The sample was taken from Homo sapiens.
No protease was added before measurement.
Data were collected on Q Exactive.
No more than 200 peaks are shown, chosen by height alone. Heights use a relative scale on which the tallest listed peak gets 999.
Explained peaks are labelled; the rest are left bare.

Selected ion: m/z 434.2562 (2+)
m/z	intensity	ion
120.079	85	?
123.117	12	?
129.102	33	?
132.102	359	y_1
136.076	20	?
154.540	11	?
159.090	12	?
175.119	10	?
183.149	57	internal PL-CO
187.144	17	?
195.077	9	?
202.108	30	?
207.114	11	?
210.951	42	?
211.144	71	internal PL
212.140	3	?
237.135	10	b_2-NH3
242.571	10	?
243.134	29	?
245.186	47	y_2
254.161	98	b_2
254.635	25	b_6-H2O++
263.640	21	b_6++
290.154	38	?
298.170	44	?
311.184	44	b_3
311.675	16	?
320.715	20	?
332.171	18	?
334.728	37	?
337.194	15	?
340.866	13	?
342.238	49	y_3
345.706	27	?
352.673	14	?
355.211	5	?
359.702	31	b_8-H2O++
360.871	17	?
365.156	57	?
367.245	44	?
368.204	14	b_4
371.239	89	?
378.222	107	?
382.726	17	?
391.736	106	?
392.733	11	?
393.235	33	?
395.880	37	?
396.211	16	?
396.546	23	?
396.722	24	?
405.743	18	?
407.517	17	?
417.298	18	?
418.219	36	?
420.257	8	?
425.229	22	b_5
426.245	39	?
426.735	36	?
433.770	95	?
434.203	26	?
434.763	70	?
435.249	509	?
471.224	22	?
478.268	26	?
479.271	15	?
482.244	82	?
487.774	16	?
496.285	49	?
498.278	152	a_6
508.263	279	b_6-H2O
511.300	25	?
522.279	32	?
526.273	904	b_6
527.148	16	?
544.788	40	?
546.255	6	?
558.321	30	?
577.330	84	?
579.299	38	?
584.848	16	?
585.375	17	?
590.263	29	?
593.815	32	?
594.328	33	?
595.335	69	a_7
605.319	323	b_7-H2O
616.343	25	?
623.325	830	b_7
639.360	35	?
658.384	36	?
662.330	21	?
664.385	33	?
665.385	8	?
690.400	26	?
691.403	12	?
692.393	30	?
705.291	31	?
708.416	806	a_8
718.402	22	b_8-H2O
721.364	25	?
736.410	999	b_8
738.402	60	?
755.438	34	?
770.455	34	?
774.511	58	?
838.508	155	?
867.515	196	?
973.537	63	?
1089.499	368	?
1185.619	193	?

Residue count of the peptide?
It contains 9 residues.

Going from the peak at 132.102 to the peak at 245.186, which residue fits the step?
gap=113.084; residue=leucine or isoleucine (L/I); residue mass=113.084

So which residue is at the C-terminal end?
It is leucine or isoleucine (L/I).

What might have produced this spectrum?
RPGGGTPLL
How sure: very high, 99%

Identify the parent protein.
H(+)/Cl(-) exchange transporter 7 (CLCN7, P51798), residues 29 to 37.

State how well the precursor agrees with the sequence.
Compared with the calculated m/z (434.2560), the error amounts to +0.5 ppm.

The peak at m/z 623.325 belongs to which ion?
At m/z 623.325: b_7, corresponding to the first 7 residues (RPGGGTP), charge 1+.